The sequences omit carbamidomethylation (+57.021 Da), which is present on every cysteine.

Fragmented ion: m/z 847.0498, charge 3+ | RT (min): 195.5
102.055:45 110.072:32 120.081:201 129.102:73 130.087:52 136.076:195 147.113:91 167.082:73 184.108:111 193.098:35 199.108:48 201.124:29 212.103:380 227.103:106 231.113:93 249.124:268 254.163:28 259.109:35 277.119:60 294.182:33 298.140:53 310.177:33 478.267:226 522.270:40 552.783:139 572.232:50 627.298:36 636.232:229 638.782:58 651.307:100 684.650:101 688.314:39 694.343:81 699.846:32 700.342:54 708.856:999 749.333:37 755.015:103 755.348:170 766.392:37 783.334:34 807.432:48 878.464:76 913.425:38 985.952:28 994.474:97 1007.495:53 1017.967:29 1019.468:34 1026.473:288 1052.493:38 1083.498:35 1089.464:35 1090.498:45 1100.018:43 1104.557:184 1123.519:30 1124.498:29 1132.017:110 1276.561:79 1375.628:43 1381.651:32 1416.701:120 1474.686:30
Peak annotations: a1 at 102.055, immonium H at 110.072, immonium F at 120.081, y1-H2O at 129.102, y1-NH3 at 130.087, y1 at 147.113, internal-PN-CO at 184.108, internal-PE-CO at 199.108, internal-PN at 212.103, internal-PE at 227.103, a2 at 249.124, internal-PR at 254.163, b2-H2O at 259.109, b2 at 277.119, y2 at 294.182, y5 at 522.270, internal-PEM(ox)FD at 636.232, y6 at 651.307, y12-H2O(2+) at 699.846, y12-NH3(2+) at 700.342, y12(2+) at 708.856, y19(3+) at 755.015, y19(3+) iso1 at 755.348, y15(2+) at 913.425, y17-NH3(2+) at 1017.967, y18(2+) at 1083.498, y19-CH4SO(2+) at 1100.018, y19-NH3(2+) at 1123.519, y19(2+) at 1132.017, y12 at 1416.701
Call: EFPNPEM(ox)FDPRHFLDEGGNFK, 0.90
Modified residues: oxidation on M7
Chemical formula: C115H159N29O35S
Precursor error: +0.1 ppm
Protein match: Cytochrome P450 2C19 (CYP2C19, P33261)
Species: Homo sapiens
Residues the ladder does not order: E1-F2, N4-E6, M7-D9, P10-D15, G17-N19

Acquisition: Source organism: Homo sapiens. Sample conditions: method: Q Exactive, LC-MS/MS. Digestion enzyme: trypsin. Fragmentation by HCD.